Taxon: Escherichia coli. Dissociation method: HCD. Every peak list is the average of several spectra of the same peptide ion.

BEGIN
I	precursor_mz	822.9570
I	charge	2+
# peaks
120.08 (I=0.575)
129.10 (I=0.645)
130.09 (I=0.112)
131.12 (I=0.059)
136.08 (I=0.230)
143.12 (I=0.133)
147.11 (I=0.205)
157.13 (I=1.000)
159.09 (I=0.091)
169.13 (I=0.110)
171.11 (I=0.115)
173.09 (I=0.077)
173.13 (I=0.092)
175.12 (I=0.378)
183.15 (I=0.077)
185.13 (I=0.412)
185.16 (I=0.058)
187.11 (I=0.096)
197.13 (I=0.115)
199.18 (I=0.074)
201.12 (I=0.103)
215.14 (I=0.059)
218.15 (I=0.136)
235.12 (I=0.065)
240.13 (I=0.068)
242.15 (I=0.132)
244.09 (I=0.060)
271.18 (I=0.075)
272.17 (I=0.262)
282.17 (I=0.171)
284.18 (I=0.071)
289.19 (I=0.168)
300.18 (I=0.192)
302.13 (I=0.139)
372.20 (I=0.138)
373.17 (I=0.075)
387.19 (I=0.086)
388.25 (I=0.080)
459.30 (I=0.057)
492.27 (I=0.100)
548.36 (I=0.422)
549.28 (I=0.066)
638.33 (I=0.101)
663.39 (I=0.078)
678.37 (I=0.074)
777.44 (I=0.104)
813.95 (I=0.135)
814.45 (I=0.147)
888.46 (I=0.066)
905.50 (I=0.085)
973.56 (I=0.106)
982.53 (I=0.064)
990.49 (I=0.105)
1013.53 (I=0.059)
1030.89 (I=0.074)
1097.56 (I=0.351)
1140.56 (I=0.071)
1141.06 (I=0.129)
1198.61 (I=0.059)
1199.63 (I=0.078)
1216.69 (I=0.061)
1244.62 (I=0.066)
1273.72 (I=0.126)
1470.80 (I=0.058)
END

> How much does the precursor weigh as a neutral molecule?
1643.899 Da, found by subtracting 1.00728 from the m/z and multiplying the difference by 2.

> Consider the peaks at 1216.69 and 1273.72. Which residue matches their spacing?
Gap: 57.03 | Match: glycine (G) | Residue mass: 57.02

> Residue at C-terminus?
R = arginine.

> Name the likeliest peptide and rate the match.
1. AGSRGPTLLEDFILR	high

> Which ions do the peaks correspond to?
- 175.12: y1
- 548.36: y4
- 663.39: y5
- 905.50: y7
- 1216.69: y10
- 1273.72: y11
- 372.20: b4
- 982.53: b10
- 1097.56: b11
- 549.28: b11^2
- 1244.62: b12
- 1470.80: b14
- 271.18: y2-NH3
- 813.95: parent-H2O^2
- 814.45: parent-NH3^2
- 120.08: imm F

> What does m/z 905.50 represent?
You are looking at y7 at m/z 905.50, which corresponds to the last 7 residues (LEDFILR), charge 1+.

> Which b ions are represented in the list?
b4, b10, b11, b12 and b14.